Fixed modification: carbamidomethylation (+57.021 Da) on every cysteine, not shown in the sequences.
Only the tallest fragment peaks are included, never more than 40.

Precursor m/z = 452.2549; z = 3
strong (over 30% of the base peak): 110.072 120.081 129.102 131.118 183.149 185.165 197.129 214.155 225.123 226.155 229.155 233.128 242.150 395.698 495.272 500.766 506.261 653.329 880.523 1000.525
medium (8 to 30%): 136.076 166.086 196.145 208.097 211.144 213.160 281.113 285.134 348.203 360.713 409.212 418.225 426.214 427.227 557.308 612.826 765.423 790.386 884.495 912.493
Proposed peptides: {"LQIPIHFPKDF": "near certain, 99%"}
Molecular formula: C67H99N15O15 | Monoisotopic mass: 1353.7445 Da | Precursor error: -1.2 ppm | Cleavages seen: 8 of 10 | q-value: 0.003 | Termini: one end was not made by the enzyme
Ion assignments:
166.086  y1
281.113  y2
409.212  y3
506.261  y4
653.329  y5
790.386  y6
395.698  y6(2+)
1000.525  y8
500.766  y8(2+)
557.308  y9(2+)
242.150  b2
612.826  y10-NH3(2+)
225.123  b2-NH3
214.155  a2
183.149  internal IP-CO
211.144  internal IP
226.155  internal PK
285.134  internal HF
348.203  internal PIH
495.272  internal PIHF
110.072  imm(H)
120.081  imm(F)

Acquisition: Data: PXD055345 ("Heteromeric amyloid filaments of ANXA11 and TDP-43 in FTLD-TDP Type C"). Organism of origin: Homo sapiens. Sample details: material: prefrontal cortex, sarkosyl-insoluble filament extract; clinical group: FTLD-TDP type C; extract: sarkosyl-insoluble, chymotrypsin digest; fraction: 3. For digestion, chymotrypsin was used. Acquired on Q Exactive Plus with HCD.